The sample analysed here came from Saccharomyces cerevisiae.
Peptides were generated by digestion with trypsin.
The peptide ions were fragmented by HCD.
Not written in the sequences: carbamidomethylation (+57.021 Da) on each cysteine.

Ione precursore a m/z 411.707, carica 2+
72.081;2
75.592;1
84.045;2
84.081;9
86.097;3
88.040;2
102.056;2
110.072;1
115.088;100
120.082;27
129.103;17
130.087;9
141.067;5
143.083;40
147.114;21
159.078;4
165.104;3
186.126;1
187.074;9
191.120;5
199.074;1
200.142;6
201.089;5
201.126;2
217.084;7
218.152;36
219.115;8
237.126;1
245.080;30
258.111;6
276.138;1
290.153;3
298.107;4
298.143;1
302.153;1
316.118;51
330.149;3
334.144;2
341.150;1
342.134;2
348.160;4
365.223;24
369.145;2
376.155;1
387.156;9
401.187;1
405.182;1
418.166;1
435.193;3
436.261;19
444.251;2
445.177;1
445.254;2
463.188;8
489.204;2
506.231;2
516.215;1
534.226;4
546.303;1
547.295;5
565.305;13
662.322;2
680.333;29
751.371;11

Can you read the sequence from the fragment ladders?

Given a precursor m/z of 411.707 and a charge of 2+, the neutral mass equals 821.399 Da.

y ladder (C-terminus first), start = water + proton (19.018):
y1 147.114: +128.096 = K
y2 218.152: +71.038 = A
y3 365.223: +147.071 = F
y4 436.261: +71.038 = A
y5 565.305: +129.044 = E
y6 680.333: +115.028 = D
y7 751.371: +71.038 = A
Last y -> MH+ (whole peptide): 71.04 = A

The b ladder begins at 1.007 (a proton) and is read from the N-terminus:
b2 143.083: +142.076 = a gap consistent with A + A
b3 258.111: +115.028 = D
b4 387.156: +129.045 = E

Assigned peptide AADEAFAK, theoretical mass 821.392 Da.

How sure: 99%
Peak annotations:
- 147.114: y1
- 218.152: y2
- 365.223: y3
- 436.261: y4
- 565.305: y5
- 680.333: y6
- 751.371: y7
- 143.083: b2
- 258.111: b3
- 387.156: b4
- 129.103: y1-H2O
- 130.087: y1-NH3
- 200.142: y2-H2O
- 201.126: y2-NH3
- 547.295: y5-H2O
- 662.322: y6-H2O
- 369.145: b4-H2O
- 115.088: a2
- 159.078: int(AD-CO)
- 187.074: int(AD)
- 191.120: int(AF-CO)
- 201.089: int(EA)
- 217.084: int(DE-CO)
- 219.115: int(AF)
- 245.080: int(DE)
- 290.153: int(AFA)
- 298.107: int(ADE-H2O)
- 316.118: int(ADE)
- 330.149: int(EAF-H2O)
- 348.160: int(EAF)
- 463.188: int(DEAF)
- 84.045: immonium E-H2O
- 84.081: immonium K-NH3
- 88.040: immonium D
- 102.056: immonium E
- 120.082: immonium F